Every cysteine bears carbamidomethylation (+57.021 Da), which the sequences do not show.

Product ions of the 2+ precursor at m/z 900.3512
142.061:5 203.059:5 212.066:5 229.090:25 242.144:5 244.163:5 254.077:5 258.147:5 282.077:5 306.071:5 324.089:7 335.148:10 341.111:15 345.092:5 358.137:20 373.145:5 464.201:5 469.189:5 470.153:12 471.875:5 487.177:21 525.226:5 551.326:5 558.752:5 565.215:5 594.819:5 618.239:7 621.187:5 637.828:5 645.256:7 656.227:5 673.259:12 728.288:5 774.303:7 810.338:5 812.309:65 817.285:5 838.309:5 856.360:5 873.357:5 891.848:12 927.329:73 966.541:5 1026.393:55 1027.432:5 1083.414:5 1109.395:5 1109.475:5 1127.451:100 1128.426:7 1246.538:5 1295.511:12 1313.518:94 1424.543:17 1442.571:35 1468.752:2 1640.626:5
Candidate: NNEEWTVDSCTECR
Posterior probability: 0.99
Calculated monoisotopic mass: 1798.6887 Da
Intensity explained: 78%
Neutral mass: 1798.688 Da
Residues the ladder does not order: S9-T11, C13-R14
Ions assigned: y9 at 1127.45, y10 at 1313.52, y7 at 927.33, y6 at 812.31, y8 at 1026.39, y11 at 1442.57, b2 at 229.09, b4 at 487.18, b3 at 358.14, y11-H2O at 1424.54, b3-NH3 at 341.11, b4-NH3 at 470.15, b5 at 673.26, prec-NH3^2+ at 891.85, y10-H2O at 1295.51, y2 at 335.15, b6 at 774.30, b2-NH3 at 212.07, y3 at 464.20, b5-NH3 at 656.23, b7-NH3 at 856.36, b7 at 873.36

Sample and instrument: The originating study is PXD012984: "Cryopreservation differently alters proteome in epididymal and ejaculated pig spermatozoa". This sample is of Sus scrofa domesticus origin. The sample: material: spermatozoa. Digest: trypsin. Mass spectrometer used: TripleTOF 5600.